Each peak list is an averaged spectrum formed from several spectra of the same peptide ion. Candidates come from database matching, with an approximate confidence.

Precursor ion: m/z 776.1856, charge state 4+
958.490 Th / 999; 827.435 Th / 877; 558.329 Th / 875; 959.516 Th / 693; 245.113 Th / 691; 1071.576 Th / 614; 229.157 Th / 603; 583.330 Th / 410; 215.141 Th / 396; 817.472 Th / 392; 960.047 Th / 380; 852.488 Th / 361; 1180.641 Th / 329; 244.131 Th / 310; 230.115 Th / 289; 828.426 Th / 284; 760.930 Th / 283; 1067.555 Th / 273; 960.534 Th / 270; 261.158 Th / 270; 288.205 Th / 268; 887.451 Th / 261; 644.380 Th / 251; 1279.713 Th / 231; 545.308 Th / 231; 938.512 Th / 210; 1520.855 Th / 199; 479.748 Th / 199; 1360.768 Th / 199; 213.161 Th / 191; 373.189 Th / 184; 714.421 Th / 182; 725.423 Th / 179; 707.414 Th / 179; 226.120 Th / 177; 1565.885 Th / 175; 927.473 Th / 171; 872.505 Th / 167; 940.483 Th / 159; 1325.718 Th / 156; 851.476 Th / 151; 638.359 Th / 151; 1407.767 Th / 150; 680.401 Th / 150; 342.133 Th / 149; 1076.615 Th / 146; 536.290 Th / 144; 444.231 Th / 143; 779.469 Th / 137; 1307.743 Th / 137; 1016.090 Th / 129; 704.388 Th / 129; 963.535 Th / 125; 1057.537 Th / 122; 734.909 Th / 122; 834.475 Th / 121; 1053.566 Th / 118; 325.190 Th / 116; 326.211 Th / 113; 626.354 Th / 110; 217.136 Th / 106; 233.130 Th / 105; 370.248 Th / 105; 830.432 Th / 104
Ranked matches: {"VGSKIDTEGALLGNIILQVLESHGVPTVNK": "99%"}
Modified residues: none
Monoisotopic mass: 3100.7132 Da
Explained intensity: 44%
Backbone bonds with an ion: 16 of 29
From protein: Glycine betaine-binding protein YehZ (yehZ, P33362)
Residues: 29-58
Protein's organism: Escherichia coli
What each peak is: 261.158 [y2], 558.329 [y5], 714.421 [y7], 851.476 [y8], 938.512 [y9], 1067.555 [y10], 1180.641 [y11], 1279.713 [y12], 1407.767 [y13], 704.388 [y13^2+], 1520.855 [y14], 760.930 [y14^2+], 817.472 [y15^2+], 1016.090 [y19^2+], 244.131 [b3], 830.432 [b8], 887.451 [b9], 444.231 [b9^2+], 958.490 [b10], 479.748 [b10^2+], 1071.576 [b11], 536.290 [b11^2+], 734.909 [b15^2+], 226.120 [b3-18], 940.483 [b10-18], 1053.566 [b11-18], 213.161 [internal VL]

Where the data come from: The sample was taken from Escherichia coli. MS2 fragmentation method: HCD.